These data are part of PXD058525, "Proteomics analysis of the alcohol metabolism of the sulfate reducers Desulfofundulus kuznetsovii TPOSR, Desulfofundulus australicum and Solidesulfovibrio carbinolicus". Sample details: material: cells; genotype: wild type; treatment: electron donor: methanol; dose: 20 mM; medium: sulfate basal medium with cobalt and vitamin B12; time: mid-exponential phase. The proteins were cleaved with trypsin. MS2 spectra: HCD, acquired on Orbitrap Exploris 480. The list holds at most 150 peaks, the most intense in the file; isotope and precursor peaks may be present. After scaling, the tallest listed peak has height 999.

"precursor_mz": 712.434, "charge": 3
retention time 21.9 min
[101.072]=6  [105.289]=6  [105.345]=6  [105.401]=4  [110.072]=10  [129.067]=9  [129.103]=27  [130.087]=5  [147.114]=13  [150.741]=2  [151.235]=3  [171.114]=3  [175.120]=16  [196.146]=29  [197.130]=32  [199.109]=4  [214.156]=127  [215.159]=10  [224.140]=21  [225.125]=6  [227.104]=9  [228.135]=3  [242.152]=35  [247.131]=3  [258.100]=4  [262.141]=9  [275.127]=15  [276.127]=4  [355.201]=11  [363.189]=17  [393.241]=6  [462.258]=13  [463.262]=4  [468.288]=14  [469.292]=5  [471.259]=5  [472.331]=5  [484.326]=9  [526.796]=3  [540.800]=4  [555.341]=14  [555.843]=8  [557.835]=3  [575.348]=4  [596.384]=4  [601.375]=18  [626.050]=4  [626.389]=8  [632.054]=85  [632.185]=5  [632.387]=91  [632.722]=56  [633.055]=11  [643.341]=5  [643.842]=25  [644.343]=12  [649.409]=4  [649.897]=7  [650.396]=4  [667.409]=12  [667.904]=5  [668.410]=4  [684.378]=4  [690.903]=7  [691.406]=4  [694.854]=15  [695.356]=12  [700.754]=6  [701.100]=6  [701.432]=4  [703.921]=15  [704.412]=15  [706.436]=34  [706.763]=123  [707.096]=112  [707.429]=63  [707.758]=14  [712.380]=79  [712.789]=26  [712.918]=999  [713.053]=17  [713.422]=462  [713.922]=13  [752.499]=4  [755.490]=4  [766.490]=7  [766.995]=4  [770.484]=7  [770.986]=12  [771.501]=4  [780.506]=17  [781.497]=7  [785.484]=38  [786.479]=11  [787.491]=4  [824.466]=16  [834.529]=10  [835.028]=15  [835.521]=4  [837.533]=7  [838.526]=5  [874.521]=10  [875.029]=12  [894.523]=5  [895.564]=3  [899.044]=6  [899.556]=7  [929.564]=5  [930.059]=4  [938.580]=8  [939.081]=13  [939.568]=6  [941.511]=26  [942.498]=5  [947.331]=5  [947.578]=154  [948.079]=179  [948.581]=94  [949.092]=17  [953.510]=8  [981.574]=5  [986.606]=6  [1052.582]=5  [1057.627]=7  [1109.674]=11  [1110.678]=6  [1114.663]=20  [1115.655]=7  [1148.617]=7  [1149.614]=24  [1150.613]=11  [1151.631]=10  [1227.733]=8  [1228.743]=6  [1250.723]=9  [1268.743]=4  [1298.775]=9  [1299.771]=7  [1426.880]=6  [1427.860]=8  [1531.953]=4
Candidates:
- QIPEKIKALGGSKPLIVTDK [near certain, 99%]
Modifications: none
Chemical formula: C97H171N25O28
Calculated monoisotopic mass: 2134.2725 Da
Backbone bonds with an ion: 15 of 19
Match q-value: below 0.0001
Source protein: L-threonine dehydrogenase (C3Y92_00550, A0A4P6HFU0)
Residues whose order the peaks leave open: Q1-I2, G11-K13, P14-L15
Fragment ions: {"147.114": "y1 +K", "262.141": "y2 +D", "363.189": "y3 +T", "462.258": "y4 +V", "575.348": "y5 +I", "785.484": "y7 +PL", "393.241": "y7^2", "1057.627": "y10 +GSK", "1114.663": "y11 +G", "557.835": "y11^2", "1227.733": "y12 +L", "1298.775": "y13 +A", "649.897": "y13^2", "1426.880": "y14 +K", "770.484": "y15^2 +I", "834.529": "y16^2 +K", "899.044": "y17^2 +E", "947.578": "y18^2 +P", "632.054": "y18^3", "242.152": "b2 +QI", "837.533": "b7", "129.103": "y1-H2O", "130.087": "y1-NH3", "895.564": "y8-H2O", "938.580": "y18-H2O^2", "939.081": "y18-NH3^2", "224.140": "b2-H2O", "225.125": "b2-NH3", "667.409": "b13-NH3^2", "101.072": "a1", "214.156": "a2", "706.436": "parent-H2O^3", "706.763": "parent-NH3^3", "171.114": "int LG", "199.109": "int PE-CO", "227.104": "int PE", "228.135": "int LGG", "355.201": "int PEK", "468.288": "int IPEK", "596.384": "int PEKIK", "215.159": "a2 iso1", "463.262": "y4 iso1", "469.292": "int IPEK iso1", "632.387": "y18^3 iso1", "632.722": "y18^3 iso2", "633.055": "y18^3 iso3", "650.396": "y13^2 iso1", "707.096": "parent-NH3^3 iso1", "707.429": "parent-NH3^3 iso2", "707.758": "parent-NH3^3 iso3", "770.986": "y15^2 iso1", "835.028": "y16^2 iso1", "948.079": "y18^2 iso1", "948.581": "y18^2 iso2", "1228.743": "y12 iso1", "1299.771": "y13 iso1"}
Likely co-fragmented peptide: LTLRPAGDEVVVR (2+, m/z 712.92): y1 175.120, b4 484.326, y5 601.375, b8 824.466, y9 941.511, b9 953.510, b10 1052.582, b12 1250.723